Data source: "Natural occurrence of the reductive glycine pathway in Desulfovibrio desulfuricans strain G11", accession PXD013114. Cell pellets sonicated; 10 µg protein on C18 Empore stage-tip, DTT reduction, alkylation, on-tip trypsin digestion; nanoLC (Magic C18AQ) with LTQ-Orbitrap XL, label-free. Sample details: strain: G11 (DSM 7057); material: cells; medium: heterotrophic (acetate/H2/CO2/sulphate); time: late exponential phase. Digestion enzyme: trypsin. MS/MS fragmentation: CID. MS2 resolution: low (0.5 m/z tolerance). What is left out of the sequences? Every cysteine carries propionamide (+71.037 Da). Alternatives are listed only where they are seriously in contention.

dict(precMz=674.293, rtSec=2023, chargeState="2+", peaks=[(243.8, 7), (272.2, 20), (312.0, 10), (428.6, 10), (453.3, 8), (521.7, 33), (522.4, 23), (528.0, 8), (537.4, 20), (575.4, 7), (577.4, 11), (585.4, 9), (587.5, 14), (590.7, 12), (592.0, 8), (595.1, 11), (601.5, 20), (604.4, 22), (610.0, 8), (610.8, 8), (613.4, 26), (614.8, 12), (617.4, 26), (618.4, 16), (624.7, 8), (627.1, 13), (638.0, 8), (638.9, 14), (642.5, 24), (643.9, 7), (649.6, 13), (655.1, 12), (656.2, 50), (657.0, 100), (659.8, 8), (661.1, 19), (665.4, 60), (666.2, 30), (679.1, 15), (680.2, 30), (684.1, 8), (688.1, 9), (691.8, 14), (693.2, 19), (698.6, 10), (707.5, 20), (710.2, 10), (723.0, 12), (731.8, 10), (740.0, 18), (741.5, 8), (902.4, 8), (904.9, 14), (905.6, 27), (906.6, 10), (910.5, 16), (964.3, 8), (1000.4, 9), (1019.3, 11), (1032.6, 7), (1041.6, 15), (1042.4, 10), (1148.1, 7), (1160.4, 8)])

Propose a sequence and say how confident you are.
CMHCINTMPR - 99%

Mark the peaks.
- 272.2: y2
- 453.3: y7^2
- 521.7: y8^2
- 587.5: y9^2 or b9^2
- 617.4: b4
- 665.4: precursor-18^2
- 905.6: y7
- 906.6: y7 13C

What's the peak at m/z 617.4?
The identity of the m/z 617.4 peak is b4: the first 4 residues (CMHC), charge 1+.

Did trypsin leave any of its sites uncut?
No.

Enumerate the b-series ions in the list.
b4.